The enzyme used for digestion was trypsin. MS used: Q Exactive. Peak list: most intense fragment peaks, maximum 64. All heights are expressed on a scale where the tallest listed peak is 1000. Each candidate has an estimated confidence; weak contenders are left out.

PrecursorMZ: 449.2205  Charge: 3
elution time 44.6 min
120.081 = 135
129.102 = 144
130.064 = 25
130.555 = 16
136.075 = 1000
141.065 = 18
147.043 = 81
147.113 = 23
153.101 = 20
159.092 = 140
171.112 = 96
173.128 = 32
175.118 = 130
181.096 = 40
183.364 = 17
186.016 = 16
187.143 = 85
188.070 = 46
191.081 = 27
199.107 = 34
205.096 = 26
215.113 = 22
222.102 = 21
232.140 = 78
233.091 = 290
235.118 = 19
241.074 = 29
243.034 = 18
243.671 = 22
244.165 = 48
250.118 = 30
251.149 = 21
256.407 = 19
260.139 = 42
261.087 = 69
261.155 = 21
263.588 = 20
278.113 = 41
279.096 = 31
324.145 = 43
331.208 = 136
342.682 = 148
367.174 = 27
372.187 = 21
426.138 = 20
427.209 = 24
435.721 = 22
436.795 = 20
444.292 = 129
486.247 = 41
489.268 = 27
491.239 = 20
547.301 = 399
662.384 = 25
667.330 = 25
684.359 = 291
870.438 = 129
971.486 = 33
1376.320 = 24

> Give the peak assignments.
175.12 (y1 +R) | 232.14 (y2 +G) | 331.21 (y3 +V) | 444.29 (y4 +I) | 547.30 (y5 +C) | 684.36 (y6 +H) | 342.68 (y6^2+) | 870.44 (y7 +W) | 435.72 (y7^2+) | 971.49 (y8 +T) | 486.25 (y8^2+) | 278.11 (b2 +YN) | 215.11 (y2-NH3) | 667.33 (y6-NH3) | 427.21 (y7-NH3^2+) | 261.09 (b2-NH3) | 250.12 (a2) | 171.11 (internal-PT-CO) | 181.10 (internal-PT-H2O) | 199.11 (internal-PT) | 241.07 (internal-HC) | 324.15 (internal-WH) | 136.08 (imm. Y) | 159.09 (imm. W)

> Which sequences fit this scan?
YNPTWHCIVGR
Estimated confidence: 99%
Other candidates: none found

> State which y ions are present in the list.
y1, y2, y3, y4, y5, y6, y7 and y8.

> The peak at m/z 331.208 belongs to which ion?
m/z 331.208 is identified as y3, representing the last 3 residues (VGR), charge 1+.

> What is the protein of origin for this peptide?
Dynein light chain 1, cytoplasmic (Dynll1, P63168), residues 50 to 60; it is shared, with other genes numbering 2.